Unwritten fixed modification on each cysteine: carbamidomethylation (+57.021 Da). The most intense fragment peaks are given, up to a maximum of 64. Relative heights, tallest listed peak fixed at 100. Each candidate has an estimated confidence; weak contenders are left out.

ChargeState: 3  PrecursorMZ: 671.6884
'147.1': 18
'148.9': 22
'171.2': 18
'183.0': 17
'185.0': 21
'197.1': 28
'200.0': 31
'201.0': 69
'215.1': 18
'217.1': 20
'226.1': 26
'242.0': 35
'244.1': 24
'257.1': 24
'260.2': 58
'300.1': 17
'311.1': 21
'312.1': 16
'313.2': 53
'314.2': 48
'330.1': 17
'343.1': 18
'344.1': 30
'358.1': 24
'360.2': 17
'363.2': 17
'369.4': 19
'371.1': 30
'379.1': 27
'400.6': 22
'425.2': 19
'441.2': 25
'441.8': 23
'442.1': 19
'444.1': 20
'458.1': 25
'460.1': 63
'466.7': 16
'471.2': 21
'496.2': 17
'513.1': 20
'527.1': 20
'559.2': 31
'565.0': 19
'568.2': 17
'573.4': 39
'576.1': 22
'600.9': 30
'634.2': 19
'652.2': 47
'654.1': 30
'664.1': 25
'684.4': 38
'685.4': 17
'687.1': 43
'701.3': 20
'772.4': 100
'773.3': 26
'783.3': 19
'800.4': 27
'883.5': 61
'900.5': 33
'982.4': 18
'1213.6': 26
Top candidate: TDLNDQIAELQAQIAELK
Assignment confidence: confident
Modified residues: none | Calculated mass: 2012.0426 Da | Precursor mass error: +0.4 ppm | Bond coverage: 13 of 17 | Specificity: one end was not made by the enzyme | Order not fixed by the main ion series: T1-D2, A8-L10, A15-E16
What each peak is:
147.1,y1
260.2,y2
460.1,y4
573.4,y5
701.3,y6
772.4,y7
900.5,y8
1213.6,y11
664.1,y12++
217.1,b2
330.1,b3
444.1,b4
559.2,b5
687.1,b6
800.4,b7
242.0,y2-H2O
783.3,b7-NH3
982.4,b9-H2O
773.3,y7 isotope

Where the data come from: Digestion enzyme: trypsin. Peptide fragmentation: HCD. Fragment masses are of low resolution, good to about 0.5 m/z.